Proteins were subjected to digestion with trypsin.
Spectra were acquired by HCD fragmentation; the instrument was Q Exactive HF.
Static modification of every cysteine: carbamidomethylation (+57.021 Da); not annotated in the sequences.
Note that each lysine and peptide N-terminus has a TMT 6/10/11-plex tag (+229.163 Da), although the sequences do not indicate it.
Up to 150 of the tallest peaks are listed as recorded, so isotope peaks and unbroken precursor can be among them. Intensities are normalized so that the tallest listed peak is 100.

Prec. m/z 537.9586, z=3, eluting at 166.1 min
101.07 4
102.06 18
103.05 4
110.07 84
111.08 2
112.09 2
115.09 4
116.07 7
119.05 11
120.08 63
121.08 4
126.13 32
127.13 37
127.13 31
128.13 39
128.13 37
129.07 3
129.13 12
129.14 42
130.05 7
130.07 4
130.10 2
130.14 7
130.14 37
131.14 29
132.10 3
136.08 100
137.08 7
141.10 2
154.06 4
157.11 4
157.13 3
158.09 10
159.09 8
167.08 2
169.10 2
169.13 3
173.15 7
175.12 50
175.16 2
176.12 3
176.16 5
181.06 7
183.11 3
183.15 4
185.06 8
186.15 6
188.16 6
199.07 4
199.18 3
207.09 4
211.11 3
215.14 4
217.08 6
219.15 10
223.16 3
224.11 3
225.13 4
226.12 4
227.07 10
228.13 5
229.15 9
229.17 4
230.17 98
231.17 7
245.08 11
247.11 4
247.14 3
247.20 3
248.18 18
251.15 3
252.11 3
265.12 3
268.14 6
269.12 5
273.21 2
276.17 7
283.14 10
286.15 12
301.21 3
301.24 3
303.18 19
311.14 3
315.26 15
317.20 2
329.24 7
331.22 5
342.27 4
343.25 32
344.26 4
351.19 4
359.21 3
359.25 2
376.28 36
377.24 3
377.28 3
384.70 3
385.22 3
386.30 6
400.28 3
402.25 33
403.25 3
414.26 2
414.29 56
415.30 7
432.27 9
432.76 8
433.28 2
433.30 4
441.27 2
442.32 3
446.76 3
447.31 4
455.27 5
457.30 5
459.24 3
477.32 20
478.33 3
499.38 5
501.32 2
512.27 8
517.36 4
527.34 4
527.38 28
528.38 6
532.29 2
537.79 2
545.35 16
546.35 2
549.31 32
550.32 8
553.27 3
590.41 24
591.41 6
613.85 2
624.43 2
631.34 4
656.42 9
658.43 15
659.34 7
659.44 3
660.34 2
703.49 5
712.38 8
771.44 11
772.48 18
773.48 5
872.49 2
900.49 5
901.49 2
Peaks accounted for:
- 136.08: immonium Y
- 230.17: cleaved tag
- 120.08: immonium F
- 414.29: b2
- 175.12: y1
- 129.14: reporter ion
- 128.13: reporter ion
- 128.13: reporter ion
- 130.14: reporter ion
- 127.13: reporter ion
- 402.25: y3
- 126.13: reporter ion
- 549.31: y4
- 343.25: b1
- 127.13: reporter ion
- 131.14: reporter ion
- 527.38: b3
- 303.18: y2
- 102.06: immonium E
- 315.26: a1
- 129.13: reporter ion
- 286.15: y2-NH3
- 771.44: b5
- 245.08: ED internal
- 158.09: y1-NH3
- 219.15: FV-CO internal
- 227.07: ED-H2O internal
- 283.14: YF-CO internal
- 656.42: b4
- 550.32: y4 iso1
- 712.38: y5
- 130.14: reporter ion
- 415.30: b2 iso1
- 231.17: cleaved tag iso1
- 137.08: immonium Y iso1
- 217.08: ED-CO internal
- 528.38: b3 iso1
- 386.30: a2
- 900.49: b6
- 228.13: VQ internal
- 499.38: a3
- 157.11: y1-H2O
- 101.07: immonium Q
- 121.08: immonium F iso1
- 344.26: b1 iso1
- 403.25: y3 iso1
- 311.14: YF internal
- 385.22: y3-NH3
- 176.12: y1 iso1
- 247.14: FV internal
- 872.49: a6
- 901.49: b6 iso1
- 112.09: immonium R-NH3
- 532.29: precursor-NH3+++
Top hit: IALEDEYFVQR
Match confidence: confident
Other possibilities: nothing close
Chemical formula: C71[13C]4H115N16[15N]O22
Theoretical neutral mass: 1610.8507 Da
Precursor error: +2.0 ppm
Bonds covered: 10 of 10
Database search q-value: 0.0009
Measured neutral mass: 1610.854 Da